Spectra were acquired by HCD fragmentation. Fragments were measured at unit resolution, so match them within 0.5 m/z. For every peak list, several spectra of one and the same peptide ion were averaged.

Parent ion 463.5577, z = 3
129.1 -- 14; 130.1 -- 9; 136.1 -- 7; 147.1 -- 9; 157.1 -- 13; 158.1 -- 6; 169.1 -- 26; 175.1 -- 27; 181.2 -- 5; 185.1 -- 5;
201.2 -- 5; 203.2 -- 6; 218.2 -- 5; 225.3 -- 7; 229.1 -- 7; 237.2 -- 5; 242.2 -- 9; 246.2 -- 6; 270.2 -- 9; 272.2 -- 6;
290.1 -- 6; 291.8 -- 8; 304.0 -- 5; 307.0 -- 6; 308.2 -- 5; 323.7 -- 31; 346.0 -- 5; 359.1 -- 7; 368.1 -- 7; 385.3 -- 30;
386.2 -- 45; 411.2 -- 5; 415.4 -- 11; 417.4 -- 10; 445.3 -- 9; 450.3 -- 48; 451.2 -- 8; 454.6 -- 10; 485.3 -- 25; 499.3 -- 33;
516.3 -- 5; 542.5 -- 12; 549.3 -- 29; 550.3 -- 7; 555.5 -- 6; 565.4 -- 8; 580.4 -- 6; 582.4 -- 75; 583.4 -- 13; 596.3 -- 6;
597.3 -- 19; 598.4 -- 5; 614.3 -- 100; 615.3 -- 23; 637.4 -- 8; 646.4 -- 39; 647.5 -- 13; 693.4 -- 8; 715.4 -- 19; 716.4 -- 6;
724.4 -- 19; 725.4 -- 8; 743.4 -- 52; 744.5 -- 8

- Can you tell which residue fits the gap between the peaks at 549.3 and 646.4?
  The gap is 97.1, which matches proline (P), residue mass 97.1.

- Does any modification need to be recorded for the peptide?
  Yep: oxidation on M10.

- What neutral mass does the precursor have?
  (m/z − 1.00728) × 3 = 1387.651 Da.

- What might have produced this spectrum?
  RIDNDEPVGM(ox)AR
Estimated probability: 99%
Also possible: none close

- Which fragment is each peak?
  b(5) = 614.3; b(6) = 743.4; y(4) = 450.3; y(6) = 646.4; b(4) = 499.3; y(6)^2 = 323.7; b(3) = 385.3; y(5) = 549.3; y(1) = 175.1; b(5) iso1 = 615.3; b(5)-NH3 = 597.3; a(1) = 129.1; y(6) iso1 = 647.5; y(1)-H2O = 157.1; a(2) = 242.2; b(2) = 270.2; y(4) iso1 = 451.2; b(6) iso1 = 744.5; y(5) iso1 = 550.3; y(2) = 246.2; b(5)-H2O = 596.3; b(5)-NH3 iso1 = 598.4

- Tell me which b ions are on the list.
  b2, b3, b4, b5 and b6.